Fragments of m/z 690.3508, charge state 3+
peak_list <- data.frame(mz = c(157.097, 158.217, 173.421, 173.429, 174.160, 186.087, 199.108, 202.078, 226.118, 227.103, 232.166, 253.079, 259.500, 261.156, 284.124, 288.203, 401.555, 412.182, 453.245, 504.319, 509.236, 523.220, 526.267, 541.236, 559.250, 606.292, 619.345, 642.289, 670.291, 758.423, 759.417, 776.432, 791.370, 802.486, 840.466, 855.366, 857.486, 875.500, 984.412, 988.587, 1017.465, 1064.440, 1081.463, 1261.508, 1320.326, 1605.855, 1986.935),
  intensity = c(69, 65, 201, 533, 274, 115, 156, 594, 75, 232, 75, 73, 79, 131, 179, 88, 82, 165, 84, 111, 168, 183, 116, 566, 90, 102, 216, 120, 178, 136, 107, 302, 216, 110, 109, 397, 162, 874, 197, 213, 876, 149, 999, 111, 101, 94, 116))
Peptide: YKVLNASVIPEGQFM(+15.99)DNK
Match confidence: 99%
Alternatives: none found
PTMs: oxidation on M15; Formula: C92H145N23O29S; Error: +0.3 ppm; Cleavages seen: 9 of 17; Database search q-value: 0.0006
Labelled peaks:
* 186.09 = internal-NA
* 199.11 = internal-PE-CO
* 227.10 = internal-PE
* 261.16 = y2
* 284.12 = internal-PEG
* 412.18 = internal-PEGQ
* 504.32 = b4
* 509.24 = y9-CH4SO++
* 523.22 = y4
* 541.24 = y9++
* 559.25 = internal-PEGQF
* 606.29 = y5-CH4SO
* 670.29 = y5
* 758.42 = b7-H2O
* 776.43 = b7
* 791.37 = y7-CH4SO
* 855.37 = y7
* 857.49 = b8-H2O
* 875.50 = b8
* 984.41 = y8
* 988.59 = b9
* 1017.47 = y9-CH4SO
* 1064.44 = y9-NH3
* 1081.46 = y9

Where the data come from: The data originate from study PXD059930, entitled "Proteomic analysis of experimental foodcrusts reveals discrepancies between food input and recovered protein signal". Foodcrust extracted in 6 M GuHCl, reduced/alkylated (TCEP/CAA), SP3 bead clean-up, trypsin digestion, C18 ZipTip desalting; nanoLC C18 on Orbitrap Fusion, positive mode DDA top12, HCD. The proteins underwent trypsin digestion. MS instrument: Orbitrap Fusion | fragmentation: HCD.